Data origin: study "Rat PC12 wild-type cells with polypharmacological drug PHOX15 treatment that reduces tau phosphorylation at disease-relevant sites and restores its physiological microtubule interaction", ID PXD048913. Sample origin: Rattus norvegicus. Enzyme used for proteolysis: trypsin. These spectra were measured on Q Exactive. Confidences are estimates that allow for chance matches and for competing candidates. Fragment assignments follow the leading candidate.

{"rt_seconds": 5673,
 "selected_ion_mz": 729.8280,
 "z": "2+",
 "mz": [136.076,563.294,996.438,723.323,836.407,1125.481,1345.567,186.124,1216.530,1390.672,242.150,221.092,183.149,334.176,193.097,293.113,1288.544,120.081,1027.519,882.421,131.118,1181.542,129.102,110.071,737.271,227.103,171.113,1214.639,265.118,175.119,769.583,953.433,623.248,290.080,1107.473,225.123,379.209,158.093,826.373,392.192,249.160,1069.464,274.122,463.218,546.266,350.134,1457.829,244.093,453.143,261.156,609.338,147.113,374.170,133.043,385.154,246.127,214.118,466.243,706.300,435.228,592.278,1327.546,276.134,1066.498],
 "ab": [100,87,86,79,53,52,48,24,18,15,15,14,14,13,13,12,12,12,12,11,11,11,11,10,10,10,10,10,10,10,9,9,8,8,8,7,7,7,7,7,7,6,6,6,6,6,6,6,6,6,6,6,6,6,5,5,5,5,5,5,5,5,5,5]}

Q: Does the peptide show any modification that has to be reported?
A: Yes, as follows: carbamidomethylation on C5 and carbamidomethylation on C7.

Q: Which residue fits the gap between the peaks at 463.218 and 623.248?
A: That is a gap of 160.030, so it matches cysteine (C) with carbamidomethylation (residue mass 160.031).

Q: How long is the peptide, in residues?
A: Its length is 12 residues.

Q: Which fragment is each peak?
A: y1+ +R at 175.12 | y3+ +GF at 379.21 | y4+ +S at 466.24 | y5+ +P at 563.29 | y6+ +C[+57.0215] at 723.32 | y7+ +L at 836.41 | y8+ +C[+57.0215] at 996.44 | y9+ +E at 1125.48 | y10+ +Y at 1288.54 | y11+ +G at 1345.57 | b2+ +IG at 171.11 | b3+ +Y at 334.18 | b4+ +E at 463.22 | b5+ +C[+57.0215] at 623.25 | y1-NH3+ at 158.09 | y5-NH3+ at 546.27 | y6-NH3+ at 706.30 | y9-H2O+ at 1107.47 | y11-H2O+ at 1327.55 | internal GY-CO at 193.10 | internal GY at 221.09 | internal C[+57.0215]L-CO at 246.13 | internal YE-CO at 265.12 | internal C[+57.0215]L at 274.12 | internal EC[+57.0215] at 290.08 | internal YE at 293.11 | internal GYE at 350.13 | internal YEC[+57.0215] at 453.14 | Imm-F at 120.08 | Imm-C(cam) at 133.04 | Imm-Y at 136.08

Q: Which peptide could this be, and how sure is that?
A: IGYEC[+57.0215]LC[+57.0215]PSGFR
Probability: 0.99